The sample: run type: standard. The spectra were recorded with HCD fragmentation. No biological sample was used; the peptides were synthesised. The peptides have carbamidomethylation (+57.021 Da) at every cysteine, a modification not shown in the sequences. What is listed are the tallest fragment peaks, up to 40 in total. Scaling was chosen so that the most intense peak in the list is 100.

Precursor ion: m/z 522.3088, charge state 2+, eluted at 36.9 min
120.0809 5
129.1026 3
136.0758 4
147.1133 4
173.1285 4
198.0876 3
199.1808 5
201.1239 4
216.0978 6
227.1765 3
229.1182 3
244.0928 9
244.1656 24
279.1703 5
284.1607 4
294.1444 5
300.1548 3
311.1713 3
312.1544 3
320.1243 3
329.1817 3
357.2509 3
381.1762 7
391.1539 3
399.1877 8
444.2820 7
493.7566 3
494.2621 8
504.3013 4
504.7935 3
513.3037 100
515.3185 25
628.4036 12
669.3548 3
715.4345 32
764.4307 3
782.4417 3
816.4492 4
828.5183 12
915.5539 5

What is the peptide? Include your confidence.
QSISLASLPK
How sure: very high, 99%

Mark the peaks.
129.1026 is y1-H2O | 147.1133 is y1 | 173.1285 is internal-SI-CO | 198.0876 is b2-H2O | 201.1239 is internal-SI | 216.0978 is b2 | 244.1656 is y2 | 311.1713 is b3-H2O | 312.1544 is b3-NH3 | 329.1817 is b3 | 357.2509 is y3 | 399.1877 is b4-NH3 | 444.2820 is y4 | 513.3037 is prec-H2O 2+ | 515.3185 is y5 | 628.4036 is y6 | 669.3548 is b7-H2O | 715.4345 is y7 | 782.4417 is b8-H2O | 828.5183 is y8 | 915.5539 is y9

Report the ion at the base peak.
The ion prec-H2O 2+ accounts for m/z 513.3037: the whole peptide after loss of water.

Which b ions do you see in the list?
b2 and b3.

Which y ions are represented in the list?
y1, y2, y3, y4, y5, y6, y7, y8 and y9.